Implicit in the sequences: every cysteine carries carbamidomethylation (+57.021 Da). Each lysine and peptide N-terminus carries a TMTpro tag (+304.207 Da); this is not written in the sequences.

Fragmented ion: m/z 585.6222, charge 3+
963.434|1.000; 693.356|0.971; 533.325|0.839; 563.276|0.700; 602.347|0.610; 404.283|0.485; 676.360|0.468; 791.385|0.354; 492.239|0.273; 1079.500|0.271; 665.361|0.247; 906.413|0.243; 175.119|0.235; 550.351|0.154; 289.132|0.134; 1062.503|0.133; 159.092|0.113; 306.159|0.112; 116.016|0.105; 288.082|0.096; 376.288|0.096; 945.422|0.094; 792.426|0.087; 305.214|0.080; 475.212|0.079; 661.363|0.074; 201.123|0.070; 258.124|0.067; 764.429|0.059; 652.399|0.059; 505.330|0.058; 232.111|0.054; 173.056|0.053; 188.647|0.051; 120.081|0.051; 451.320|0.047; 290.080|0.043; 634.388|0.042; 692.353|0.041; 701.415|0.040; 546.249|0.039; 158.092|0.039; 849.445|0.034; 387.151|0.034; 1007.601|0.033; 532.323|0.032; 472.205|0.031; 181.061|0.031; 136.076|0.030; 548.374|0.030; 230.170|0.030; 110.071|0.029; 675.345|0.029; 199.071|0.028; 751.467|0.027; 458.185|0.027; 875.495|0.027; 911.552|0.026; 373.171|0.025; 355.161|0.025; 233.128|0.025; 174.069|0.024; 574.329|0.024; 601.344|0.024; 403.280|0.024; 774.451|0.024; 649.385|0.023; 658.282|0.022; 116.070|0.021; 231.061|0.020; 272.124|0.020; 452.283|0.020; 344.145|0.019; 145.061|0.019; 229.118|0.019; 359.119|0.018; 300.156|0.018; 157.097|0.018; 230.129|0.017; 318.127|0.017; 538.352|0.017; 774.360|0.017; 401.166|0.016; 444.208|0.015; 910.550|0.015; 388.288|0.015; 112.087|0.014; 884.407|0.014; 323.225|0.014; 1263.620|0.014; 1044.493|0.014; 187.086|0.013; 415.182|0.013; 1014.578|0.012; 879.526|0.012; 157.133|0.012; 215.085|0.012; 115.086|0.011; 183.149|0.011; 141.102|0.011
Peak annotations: 175.119 = y1; 306.159 = y2; 492.239 = y3; 563.276 = y4; 676.360 = y5; 791.385 = y6; 906.413 = y7; 963.434 = y8; 1062.503 = y9; 404.283 = b1; 533.325 = b2; 693.356 = b3; 792.426 = b4; 849.445 = b5; 1079.500 = b7; 1263.620 = b9; 158.092 = y1-NH3; 289.132 = y2-NH3; 475.212 = y3-NH3; 546.249 = y4-NH3; 774.360 = y6-NH3; 945.422 = y8-H2O; 1044.493 = y9-H2O; 675.345 = b3-H2O; 376.288 = a1; 505.330 = a2; 665.361 = a3; 764.429 = a4; 145.061 = internal-GD-CO; 157.097 = internal-VG; 173.056 = internal-GD; 201.123 = internal-DI-CO; 229.118 = internal-DI; 230.129 = internal-AW-CO; 231.061 = internal-DD; 258.124 = internal-AW; 272.124 = internal-VGD; 288.082 = internal-GDD; 290.080 = internal-EC; 300.156 = internal-DIA; 318.127 = internal-WM; 344.145 = internal-DDI; 387.151 = internal-VGDD; 401.166 = internal-GDDI; 415.182 = internal-DDIA; 112.087 = imm(R-NH3); 159.092 = imm(W); 305.214 = intact tag
Peptide call: VECVGDDIAWMR
Reliability: 0.99
PTMs: only the fixed ones
Monoisotopic mass: 1753.8452 Da
Intensity explained: 78%
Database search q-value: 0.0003
Neutral mass: 1753.845 Da

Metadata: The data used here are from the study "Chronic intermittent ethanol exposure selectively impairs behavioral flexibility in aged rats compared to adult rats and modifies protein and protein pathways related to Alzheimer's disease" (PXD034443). The sample is from Rattus norvegicus. Sample details: material: hippocampus; time: young adult (8 weeks old at start); tmt mix: ethanol gavage and water gavage rats; fraction: 18. Digested with trypsin. Mass spectrometer: Q Exactive HF.